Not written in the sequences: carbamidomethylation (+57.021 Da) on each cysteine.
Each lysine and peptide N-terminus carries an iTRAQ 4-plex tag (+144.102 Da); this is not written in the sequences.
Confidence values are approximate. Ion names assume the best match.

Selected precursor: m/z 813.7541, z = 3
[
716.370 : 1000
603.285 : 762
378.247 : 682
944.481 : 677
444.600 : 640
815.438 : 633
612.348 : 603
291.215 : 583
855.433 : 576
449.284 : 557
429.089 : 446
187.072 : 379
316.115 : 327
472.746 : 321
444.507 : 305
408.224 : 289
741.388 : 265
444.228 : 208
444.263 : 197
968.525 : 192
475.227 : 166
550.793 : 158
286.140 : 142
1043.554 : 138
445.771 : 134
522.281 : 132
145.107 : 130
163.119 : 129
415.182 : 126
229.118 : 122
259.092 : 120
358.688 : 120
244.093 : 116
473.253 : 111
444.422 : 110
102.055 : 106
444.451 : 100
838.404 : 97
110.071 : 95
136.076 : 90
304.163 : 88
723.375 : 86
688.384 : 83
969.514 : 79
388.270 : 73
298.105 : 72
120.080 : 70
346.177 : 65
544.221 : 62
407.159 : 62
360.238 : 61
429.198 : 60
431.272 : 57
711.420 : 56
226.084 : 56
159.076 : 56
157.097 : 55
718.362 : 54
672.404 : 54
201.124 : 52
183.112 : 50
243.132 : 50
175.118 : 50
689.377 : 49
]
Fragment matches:
  291.215 y1
  378.247 y2
  449.284 y3
  612.348 y4
  741.388 y5
  855.433 y6
  968.525 y7
  475.227 b3
  603.285 b4
  716.370 b5
  815.438 b6
  944.481 b7
  1043.554 b8
  360.238 y2-H2O
  431.272 y3-H2O
  723.375 y5-H2O
  838.404 y6-NH3
  688.384 a5
  157.097 internal VG
  159.076 internal AS
  187.072 internal GE
  201.124 internal VE-CO
  226.084 internal NE-H2O
  229.118 internal VE
  243.132 internal EL
  244.093 internal NE
  259.092 internal EE
  286.140 internal EVG
  298.105 internal GEE-H2O
  316.115 internal GEE
  407.159 internal NEY
  415.182 internal EVGE
  429.198 internal GEEL
  102.055 imm(E)
  136.076 imm(Y)
  145.107 intact tag
  689.377 a5 13C
  969.514 y7 13C
Peptide: NSEQIVEVGEELINEYASK
Match confidence: 99%
Modifications: only the fixed ones | Precursor error: -0.6 ppm | Intensity explained: 70% | Bond coverage: 13 of 18 | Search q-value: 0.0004 | Organism: Homo sapiens | Neutral mass: 2438.240 Da

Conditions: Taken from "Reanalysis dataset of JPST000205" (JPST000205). Taxonomy: Homo sapiens. The peptides come from proteins digested with trypsin. Instrument of acquisition: LTQ Orbitrap Velos.